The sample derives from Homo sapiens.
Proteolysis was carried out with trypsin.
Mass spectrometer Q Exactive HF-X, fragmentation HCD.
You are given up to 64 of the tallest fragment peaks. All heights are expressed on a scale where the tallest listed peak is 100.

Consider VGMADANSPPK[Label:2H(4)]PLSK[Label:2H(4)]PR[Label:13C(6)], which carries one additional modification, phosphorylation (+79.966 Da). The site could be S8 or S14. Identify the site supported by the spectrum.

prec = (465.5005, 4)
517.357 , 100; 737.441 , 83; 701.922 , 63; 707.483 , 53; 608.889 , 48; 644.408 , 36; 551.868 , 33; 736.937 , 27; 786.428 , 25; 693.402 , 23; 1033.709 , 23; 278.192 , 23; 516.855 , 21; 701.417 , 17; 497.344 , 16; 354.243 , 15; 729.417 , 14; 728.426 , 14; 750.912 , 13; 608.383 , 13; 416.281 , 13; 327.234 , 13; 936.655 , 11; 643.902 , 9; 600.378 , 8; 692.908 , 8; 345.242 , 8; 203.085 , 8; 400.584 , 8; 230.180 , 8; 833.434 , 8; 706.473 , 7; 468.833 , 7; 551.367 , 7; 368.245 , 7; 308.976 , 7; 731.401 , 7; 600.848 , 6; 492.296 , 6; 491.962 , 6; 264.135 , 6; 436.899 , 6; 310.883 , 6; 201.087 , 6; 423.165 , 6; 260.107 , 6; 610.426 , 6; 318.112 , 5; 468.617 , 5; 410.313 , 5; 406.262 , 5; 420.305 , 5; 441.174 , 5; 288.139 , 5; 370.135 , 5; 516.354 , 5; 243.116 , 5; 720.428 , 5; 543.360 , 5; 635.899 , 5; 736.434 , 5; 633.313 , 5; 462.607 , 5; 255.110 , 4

S8 fits y(9)²⁺ at 517.357, y(6) at 707.483 and y(9) at 1033.709; the alternative, S14, fails to. So it is S8: VGMADANS[Phospho]PPK[Label:2H(4)]PLSK[Label:2H(4)]PR[Label:13C(6)].

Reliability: high, 99%
Peaks accounted for: y(2) (278.192), y(3) (410.313), y(4) (497.344), y(5) (610.426), y(6) (707.483), y(6)²⁺ (354.243), y(7)²⁺ (420.305), y(8) (936.655), y(8)²⁺ (468.833), y(9) (1033.709), y(9)²⁺ (517.357), y(9)³⁺ (345.242), y(12)²⁺ (693.402), y(12)³⁺ (462.607), y(13)²⁺ (750.912), y(14)²⁺ (786.428), b(3) (288.139), y(10)-H3PO4²⁺ (551.868), y(11)-H3PO4²⁺ (608.889), y(12)-H3PO4²⁺ (644.408), y(13)-H3PO4²⁺ (701.922), y(14)-H3PO4²⁺ (737.441), MA internal (203.085), PK[Label:2H(4)] internal (230.180), GMA internal (260.107), MAD internal (318.112), PPK[Label:2H(4)] internal (327.234)